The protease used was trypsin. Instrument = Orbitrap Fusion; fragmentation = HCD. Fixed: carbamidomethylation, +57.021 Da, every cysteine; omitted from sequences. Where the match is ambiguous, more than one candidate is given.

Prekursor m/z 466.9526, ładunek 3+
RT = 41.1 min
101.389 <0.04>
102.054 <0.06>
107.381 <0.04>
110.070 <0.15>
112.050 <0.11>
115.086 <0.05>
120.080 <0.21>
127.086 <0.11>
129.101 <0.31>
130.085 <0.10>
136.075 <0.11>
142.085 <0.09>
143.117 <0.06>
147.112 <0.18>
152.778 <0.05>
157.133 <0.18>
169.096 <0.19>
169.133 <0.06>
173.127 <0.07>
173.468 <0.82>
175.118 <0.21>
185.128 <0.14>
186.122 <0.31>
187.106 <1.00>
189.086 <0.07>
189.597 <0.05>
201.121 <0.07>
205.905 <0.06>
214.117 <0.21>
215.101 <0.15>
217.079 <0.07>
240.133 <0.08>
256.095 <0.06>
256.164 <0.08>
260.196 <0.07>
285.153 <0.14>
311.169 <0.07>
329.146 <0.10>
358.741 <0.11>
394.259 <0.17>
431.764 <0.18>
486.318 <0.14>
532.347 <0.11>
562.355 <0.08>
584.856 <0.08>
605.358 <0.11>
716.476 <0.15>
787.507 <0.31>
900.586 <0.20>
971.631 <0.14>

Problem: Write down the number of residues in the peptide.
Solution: 13 residues long.

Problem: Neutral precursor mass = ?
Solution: Neutral mass: 1397.836 Da; formula: (m/z − 1.00728) × 3.

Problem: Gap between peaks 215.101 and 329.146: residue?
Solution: It works out to 114.045, which fits asparagine (N) (residue mass 114.043).

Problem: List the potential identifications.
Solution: DVNVAIAAIKTKR, high, 99%

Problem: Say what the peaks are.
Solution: 175.118 y1, 187.106 a2, 215.101 b2, 256.164 AIA internal, 285.153 NVA internal, 329.146 b3, 358.741 y6 2+, 394.259 y7 2+, 486.318 y9 2+, 532.347 y4, 716.476 y6, 787.507 y7, 900.586 y8, 971.631 y9

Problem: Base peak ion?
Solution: At m/z 187.106 the ion is a2, which denotes the first 2 residues (DV), charge 1+, minus CO.

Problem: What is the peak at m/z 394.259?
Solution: At m/z 394.259: y7 2+, corresponding to the last 7 residues (AAIKTKR), charge 2+.

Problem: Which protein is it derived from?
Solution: Tubulin alpha-8 chain (TUBA8, Q9NY65), residues 327 to 339.